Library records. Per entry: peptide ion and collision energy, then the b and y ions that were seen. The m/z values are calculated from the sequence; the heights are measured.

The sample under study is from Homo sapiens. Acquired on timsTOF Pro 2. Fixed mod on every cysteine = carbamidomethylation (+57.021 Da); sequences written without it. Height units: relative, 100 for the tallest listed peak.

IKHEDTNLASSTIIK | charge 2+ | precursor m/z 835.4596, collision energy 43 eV
[260.197,74.6] [y2] [379.245,66.9] [b3] [508.288,29.7] [b4] [561.361,67.8] [y5] [623.315,37.3] [b5] [648.393,54.2] [y6] [719.430,69.5] [y7] [724.362,28.0] [b6] [832.514,26.3] [y8] [838.405,63.6] [b7]
[946.557,61.0] [y9] [951.489,16.9] [b8] [1022.527,55.9] [b9] [1047.604,55.9] [y10] [1162.631,26.3] [y11] [1291.674,8.5] [y12] [1410.722,100.0] [b13] [1428.733,21.2] [y13] [1523.806,31.3] [b14]

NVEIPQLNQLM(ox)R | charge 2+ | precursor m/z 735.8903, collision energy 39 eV
[343.161,75.7] [b3] [435.238,68.6] [y3] [677.340,97.1] [y5] [918.483,62.8] [y7] [1015.535,31.4] [y8] [1128.619,54.3] [y9] [1257.662,100.0] [y10]

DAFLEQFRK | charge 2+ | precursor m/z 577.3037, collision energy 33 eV
[447.224,45.1] [b4] [450.282,62.3] [y3] [578.341,72.9] [y4] [707.383,16.4] [y5] [820.468,100.0] [y6] [967.536,30.3] [y7] [1007.495,18.8] [b8]

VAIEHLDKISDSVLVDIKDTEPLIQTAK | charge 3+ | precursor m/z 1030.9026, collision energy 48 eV
[447.256,71.9] [y4] [560.340,54.0] [y5] [760.920,77.5] [b14++] [778.409,69.7] [b7] [810.454,82.0] [b15++] [1096.594,100.0] [b20++] [1115.594,71.9] [y10] [1520.832,47.2] [b14] [1619.900,78.7] [b15]

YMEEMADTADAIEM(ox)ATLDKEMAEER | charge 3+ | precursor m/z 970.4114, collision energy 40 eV
[295.111,53.4] [b2] [424.154,55.0] [b3] [553.196,49.6] [b4] [635.282,35.9] [y5] [684.237,34.4] [b5] [720.329,66.4] [y12++] [755.274,28.2] [b6] [764.324,36.6] [y6] [870.301,38.9] [b7] [876.911,65.6] [y15++]
[934.424,86.3] [y16++] [971.349,26.0] [b8] [1020.467,88.5] [y18++] [1042.386,32.1] [b9] [1077.980,54.2] [y19++] [1113.499,100.0] [y20++] [1120.530,53.4] [y9] [1179.019,49.6] [y21++] [1243.540,40.5] [y22++] [1308.062,51.9] [y23++]
[1341.534,16.8] [b12]

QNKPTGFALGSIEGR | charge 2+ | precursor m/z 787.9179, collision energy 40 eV
[371.204,100.0] [b3] [468.257,48.9] [b4] [474.267,100.0] [y4] [561.299,81.1] [y5] [569.304,41.1] [b5] [618.321,54.4] [y6] [626.326,52.2] [b6] [731.405,55.6] [y7] [802.442,57.8] [y8] [949.510,47.8] [y9]
[1006.532,56.7] [y10] [1204.632,40.0] [y12] [1214.653,48.9] [b12] [1332.727,41.1] [y13] [1400.717,40.0] [b14]

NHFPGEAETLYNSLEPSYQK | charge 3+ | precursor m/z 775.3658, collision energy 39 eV
[252.109,41.6] [b2] [341.651,24.9] [b6++] [399.178,31.4] [b3] [432.727,8.6] [y7++] [438.235,31.4] [y3] [441.691,48.6] [b8++] [492.215,80.0] [b9++] [496.230,29.0] [b4] [525.267,29.8] [y4] [533.264,39.6] [y9++]
[548.757,35.9] [b10++] [553.252,17.6] [b5] [614.796,42.8] [y10++] [622.320,61.6] [y5] [630.288,34.7] [b11++] [682.294,28.2] [b6] [687.310,36.7] [b12++] [721.862,27.8] [y12++] [730.826,20.8] [b13++] [751.362,100.0] [y6]
[753.331,43.7] [b7] [786.383,54.7] [y13++] [787.368,19.6] [b14++] [864.446,27.3] [y7] [882.374,35.5] [b8] [951.478,67.3] [y8] [963.460,42.5] [y17++] [983.422,49.4] [b9] [1065.521,42.5] [y9] [1096.506,40.8] [b10]
[1105.524,18.4] [y19++] [1228.584,34.3] [y10] [1259.569,33.1] [b11] [1341.668,14.3] [y11] [1373.612,17.6] [b12] [1442.716,28.6] [y12] [1460.644,16.7] [b13]

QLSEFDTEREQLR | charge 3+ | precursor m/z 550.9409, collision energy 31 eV
[416.262,41.5] [y3] [466.251,35.6] [y7++] [523.765,42.9] [y8++] [597.299,35.1] [y9++] [661.820,55.1] [y10++] [701.405,71.7] [y5] [705.336,100.0] [y11++] [761.878,34.2] [y12++]